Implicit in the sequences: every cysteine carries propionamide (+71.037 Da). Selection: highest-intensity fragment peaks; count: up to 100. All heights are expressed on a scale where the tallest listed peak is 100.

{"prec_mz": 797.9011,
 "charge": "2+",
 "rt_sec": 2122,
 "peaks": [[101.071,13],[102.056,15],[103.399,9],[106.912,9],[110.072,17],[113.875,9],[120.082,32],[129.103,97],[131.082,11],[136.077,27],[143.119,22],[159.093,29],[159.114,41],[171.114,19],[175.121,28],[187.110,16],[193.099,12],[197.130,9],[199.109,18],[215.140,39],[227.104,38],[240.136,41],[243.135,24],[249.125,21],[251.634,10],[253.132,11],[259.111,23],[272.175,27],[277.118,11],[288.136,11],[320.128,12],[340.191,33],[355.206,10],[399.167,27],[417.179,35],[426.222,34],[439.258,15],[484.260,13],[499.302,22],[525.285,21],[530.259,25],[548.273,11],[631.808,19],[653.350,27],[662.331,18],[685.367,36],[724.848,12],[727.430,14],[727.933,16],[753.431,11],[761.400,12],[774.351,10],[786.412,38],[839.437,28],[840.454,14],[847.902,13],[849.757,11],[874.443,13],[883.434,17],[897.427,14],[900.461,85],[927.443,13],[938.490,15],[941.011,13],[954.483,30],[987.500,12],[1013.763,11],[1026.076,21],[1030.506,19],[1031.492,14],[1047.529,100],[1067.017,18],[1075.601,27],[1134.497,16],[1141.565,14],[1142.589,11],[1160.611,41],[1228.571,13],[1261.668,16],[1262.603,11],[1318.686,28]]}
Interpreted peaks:
y1 175.12
y2 272.18
y5 499.30
y7 685.37
y8 786.41
y9 900.46
y10 1047.53
y11 1160.61
y12 1261.67
y13 1318.69
b2 277.12
b5 548.27
y9-17 883.43
y10-17 1030.51
y11-18 1142.59
b2-18 259.11
b4-18 417.18
b5-18 530.26
a1 102.06
a2 249.13
imm F 120.08
Assignment: EFGTLFNTGEGGLPR [very strong, 99%]
Monoisotopic mass: 1593.7787 Da
Share of listed intensity explained: 36%
Bond coverage: 10 of 14
From protein: glutamate synthase (NADPH) (SAMN02745219_02639, A0A1M6JKX7)
Order not shown by the fragments: E1-F2, G9-E10, G11-L13

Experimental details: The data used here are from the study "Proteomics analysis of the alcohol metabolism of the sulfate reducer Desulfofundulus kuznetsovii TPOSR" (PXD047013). In terms of species, the sample is from Desulfofundulus sp. TPOSR. Sample details: strain: TPOSR (DSM 110707); genome: GCF_011393055.1; material: cells; treatment: lactate (20 mM) as electron donor; time: mid-exponential phase. Enzyme used for proteolysis: trypsin. Instrument used: Orbitrap Exploris 480. Fragmentation used: HCD.